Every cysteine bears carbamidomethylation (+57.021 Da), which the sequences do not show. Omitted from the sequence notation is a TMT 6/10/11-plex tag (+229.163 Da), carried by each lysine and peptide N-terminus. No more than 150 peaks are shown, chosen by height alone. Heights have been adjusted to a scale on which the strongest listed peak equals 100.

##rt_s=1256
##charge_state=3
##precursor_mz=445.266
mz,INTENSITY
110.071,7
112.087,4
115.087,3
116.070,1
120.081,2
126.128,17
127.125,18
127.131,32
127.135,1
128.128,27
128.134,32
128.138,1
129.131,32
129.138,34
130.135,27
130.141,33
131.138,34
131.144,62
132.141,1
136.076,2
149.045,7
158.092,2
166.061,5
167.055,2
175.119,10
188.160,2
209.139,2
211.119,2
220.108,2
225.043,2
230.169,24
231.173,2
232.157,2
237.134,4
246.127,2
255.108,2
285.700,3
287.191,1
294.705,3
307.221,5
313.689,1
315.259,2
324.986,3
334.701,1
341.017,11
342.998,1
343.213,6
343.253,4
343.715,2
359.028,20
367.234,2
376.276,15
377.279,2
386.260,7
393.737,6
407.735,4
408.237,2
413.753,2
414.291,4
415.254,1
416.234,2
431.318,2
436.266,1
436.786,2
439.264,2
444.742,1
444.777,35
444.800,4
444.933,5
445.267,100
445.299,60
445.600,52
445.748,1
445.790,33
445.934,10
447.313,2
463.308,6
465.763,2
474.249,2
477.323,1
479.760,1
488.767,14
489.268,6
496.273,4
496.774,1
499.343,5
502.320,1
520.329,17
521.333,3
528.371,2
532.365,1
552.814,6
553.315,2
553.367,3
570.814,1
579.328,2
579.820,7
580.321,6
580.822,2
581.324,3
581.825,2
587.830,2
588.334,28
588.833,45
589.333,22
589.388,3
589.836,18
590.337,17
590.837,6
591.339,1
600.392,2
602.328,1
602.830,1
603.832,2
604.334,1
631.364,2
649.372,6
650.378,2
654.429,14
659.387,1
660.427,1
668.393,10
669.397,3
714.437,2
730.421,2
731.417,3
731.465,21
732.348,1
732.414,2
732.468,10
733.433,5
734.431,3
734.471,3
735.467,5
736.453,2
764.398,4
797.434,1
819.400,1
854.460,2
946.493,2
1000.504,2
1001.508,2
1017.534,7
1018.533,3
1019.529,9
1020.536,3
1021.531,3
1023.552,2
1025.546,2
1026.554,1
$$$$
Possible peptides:
  IARDEGSK (0.99)
Modified residues: only the fixed ones
Elemental formula: C51[13C]8H102N14[15N]2O18
Calculated monoisotopic mass: 1332.7767 Da
Intensity explained: 57%
Backbone bonds with an ion: 7 of 7
Source protein: ADP/ATP translocase 2 (Slc25a5, P51881)
Position in protein: 261-268
Protein's organism: Mus musculus
Measured neutral mass: 1332.776 Da
Residues the ladder does not order: none
Ions assigned: y1 (376.276) | y2 (463.308) | y2(2+) (232.157) | y3 (520.329) | y4 (649.372) | y5 (764.398) | y7(2+) (496.273) | b1 (343.253) | b2 (414.291) | b3(2+) (285.700) | b4(2+) (343.213) | b5(2+) (407.735) | b7(2+) (479.760) | y2-H2O (445.299) | y3-H2O (502.320) | y4-H2O (631.364) | b3-NH3 (553.367) | b4-NH3 (668.393) | b4-NH3(2+) (334.701) | b5-NH3 (797.434) | b6-NH3 (854.460) | a1 (315.259) | precursor-H2O(3+) (439.264) | precursor(3+) (445.267) | imm R-NH3 (112.087) | cleaved tag (230.169) | reporter (126.128) | reporter (127.125) | reporter (127.131) | reporter (127.135) | reporter (128.128) | reporter (128.134) | reporter (128.138) | reporter (129.131) | reporter (129.138) | reporter (130.135) | reporter (130.141) | reporter (131.138) | reporter (131.144) | reporter M+1 (132.141) | cleaved tag M+1 (231.173) | b4(2+) M+1 (343.715) | y1 M+1 (377.279) | b5(2+) M+1 (408.237) | precursor(3+) M+1 (445.600) | precursor(3+) M+2 (445.934) | y7(2+) M+1 (496.774) | y3 M+1 (521.333) | y4 M+1 (650.378) | b4-NH3 M+1 (669.397)

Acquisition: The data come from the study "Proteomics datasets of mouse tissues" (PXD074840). The sample derives from Mus musculus. Sample conditions: strain: C57BL/6N; sex: male and female mixed in TMT set. Protease used: trypsin. Acquisition details: instrument Orbitrap Exploris 240, fragmentation HCD.